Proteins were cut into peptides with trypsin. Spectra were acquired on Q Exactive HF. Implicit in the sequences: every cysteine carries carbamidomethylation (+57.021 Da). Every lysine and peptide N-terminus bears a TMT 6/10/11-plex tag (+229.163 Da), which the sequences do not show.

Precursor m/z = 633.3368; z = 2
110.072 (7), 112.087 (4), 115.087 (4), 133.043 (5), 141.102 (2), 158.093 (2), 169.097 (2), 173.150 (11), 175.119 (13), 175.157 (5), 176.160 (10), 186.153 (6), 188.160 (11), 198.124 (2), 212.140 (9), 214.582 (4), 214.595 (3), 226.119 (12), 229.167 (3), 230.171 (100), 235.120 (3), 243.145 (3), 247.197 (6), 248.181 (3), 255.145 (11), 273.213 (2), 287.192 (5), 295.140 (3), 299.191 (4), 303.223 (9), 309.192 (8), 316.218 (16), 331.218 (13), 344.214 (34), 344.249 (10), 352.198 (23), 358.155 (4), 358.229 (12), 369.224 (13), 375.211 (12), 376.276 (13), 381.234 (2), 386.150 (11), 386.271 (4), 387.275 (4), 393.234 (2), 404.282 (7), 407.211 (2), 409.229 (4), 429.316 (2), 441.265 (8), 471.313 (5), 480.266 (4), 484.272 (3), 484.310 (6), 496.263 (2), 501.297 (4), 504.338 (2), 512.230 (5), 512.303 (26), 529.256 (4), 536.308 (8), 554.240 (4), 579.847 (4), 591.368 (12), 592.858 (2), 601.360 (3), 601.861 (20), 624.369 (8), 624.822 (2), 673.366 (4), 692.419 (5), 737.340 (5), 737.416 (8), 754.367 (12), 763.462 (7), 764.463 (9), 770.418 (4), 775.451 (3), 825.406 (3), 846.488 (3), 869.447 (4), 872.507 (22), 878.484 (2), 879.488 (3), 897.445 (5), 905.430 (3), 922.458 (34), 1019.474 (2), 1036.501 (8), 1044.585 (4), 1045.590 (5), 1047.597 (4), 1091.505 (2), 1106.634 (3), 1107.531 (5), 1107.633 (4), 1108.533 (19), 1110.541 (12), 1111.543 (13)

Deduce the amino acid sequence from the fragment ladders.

With a charge of 2+, the precursor at m/z 633.3368 amounts to 1264.659 Da as a neutral molecule.

y series | from C-terminus | start H2O + H+ (19.018):
y1 175.119: +156.101 = R
y3 369.224: +194.105 = possibly P + P
y4 529.256: +160.032 = C(+57.02)
y6 754.367: +225.111 = a gap, perhaps P + Q
y7 825.406: +71.039 = A
y8 922.458: +97.052 = P
Last y ion to MH+: 343.21 = N with the terminal +229.16

b ions: N-terminus first, starting mass one proton (1.007):
b1 344.214: +343.207 = N with the terminal +229.16
b2 441.265: +97.051 = P
b3 512.303: +71.038 = A
b5 737.416: +225.113 = a gap, perhaps P + Q
b6 897.445: +160.029 = C(+57.02)
What is left from the last b ion to MH+ less water: 350.21 = an unresolved gap

These steps get as far as NPA[225.113]C[194.105]R, leaving the gaps open.

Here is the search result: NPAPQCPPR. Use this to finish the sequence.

The gap of 225.113 is PQ, calculated 225.111.
The gap of 194.105 is PP, calculated 194.106.
Total: 1264.655 Da calculated, 1264.659 Da from the precursor.

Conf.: 0.99
Ions assigned:
R-NH3 immonium: 112.087
C(cam) immonium: 133.043
y1-NH3: 158.093
y1: 175.119
tag ion: 230.171
y2-NH3: 255.145
a1: 316.218
b1: 344.214
y3-NH3: 352.198
y3: 369.224
PQC internal: 386.150
b2: 441.265
a3: 484.310
y4-NH3: 512.230
b3: 512.303
y4: 529.256
PAPQC internal: 554.240
precursor-NH3^2+: 624.822
y6-NH3: 737.340
b5: 737.416
y6: 754.367
y7: 825.406
a6: 869.447
b6: 897.445
y8-NH3: 905.430
y8: 922.458